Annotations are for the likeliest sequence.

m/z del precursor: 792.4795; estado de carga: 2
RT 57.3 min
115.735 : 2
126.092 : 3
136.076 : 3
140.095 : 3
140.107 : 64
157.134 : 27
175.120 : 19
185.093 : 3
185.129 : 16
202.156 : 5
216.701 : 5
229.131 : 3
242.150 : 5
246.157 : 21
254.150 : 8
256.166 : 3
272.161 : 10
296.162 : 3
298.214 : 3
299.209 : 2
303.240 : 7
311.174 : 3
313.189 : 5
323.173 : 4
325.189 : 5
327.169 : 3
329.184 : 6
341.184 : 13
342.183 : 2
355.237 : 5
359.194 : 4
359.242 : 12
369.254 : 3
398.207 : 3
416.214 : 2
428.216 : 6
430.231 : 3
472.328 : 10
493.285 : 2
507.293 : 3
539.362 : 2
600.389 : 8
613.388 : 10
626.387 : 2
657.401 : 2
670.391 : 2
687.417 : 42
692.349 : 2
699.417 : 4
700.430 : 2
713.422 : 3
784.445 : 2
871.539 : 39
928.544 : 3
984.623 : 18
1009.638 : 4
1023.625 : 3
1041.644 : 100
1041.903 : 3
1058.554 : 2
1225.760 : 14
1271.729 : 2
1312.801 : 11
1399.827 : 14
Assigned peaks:
175.12  y1 +R
246.16  y2 +A
359.24  y3 +I
472.33  y4 +L
600.39  y5 +Q
687.42  y6 +S
871.54  y7 +K(prop)
984.62  y8 +L
1041.64  y9 +G
1225.76  y10 +K(prop)
613.39  y10 2+
1312.80  y11 +S
1399.83  y12 +S
185.13  b2 +AL
272.16  b3 +S
359.19  b4 +S
713.42  b7 +K(prop)GL
229.13  y2-NH3
670.39  y6-NH3
1023.63  y9-H2O
254.15  b3-H2O
341.18  b4-H2O
157.13  a2
242.15  internal K(prop)G
298.21  internal LK(prop)
311.17  internal SK(prop)G-H2O
329.18  internal SK(prop)G
355.24  internal K(prop)GL
416.21  internal SSK(prop)G
Proposed sequence: ALSSK(prop)GLK(prop)SQLIAR, fairly confident, 90%
Mods: propionylation on K5 and propionylation on K8; Formula: C70H126N20O21; Calculated mass: 1582.9406 Da; Bond coverage: 12 of 13; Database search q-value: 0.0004; Measured neutral mass: 1582.944 Da; Stretches of unproven order: A1-L2

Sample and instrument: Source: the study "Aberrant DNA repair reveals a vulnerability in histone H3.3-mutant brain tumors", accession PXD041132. The sample derives from Homo sapiens. The study asks how pediatric glioma histone H3.3 mutations (K27M, G34R, G34V) affect histone modifications alongside aberrant DNA repair. U2OS cells expressing SNAP-tagged wild-type or mutant H3.3 were extracted, and histone bands were profiled for post-translational modifications by label-free LC-MS/MS, with solvent blanks included. Recorded for this sample: strain: U2OS; material: cells (histone gel bands from total extract). Proteins were proteolysed with trypsin. Spectra were recorded on Q Exactive HF using HCD fragmentation.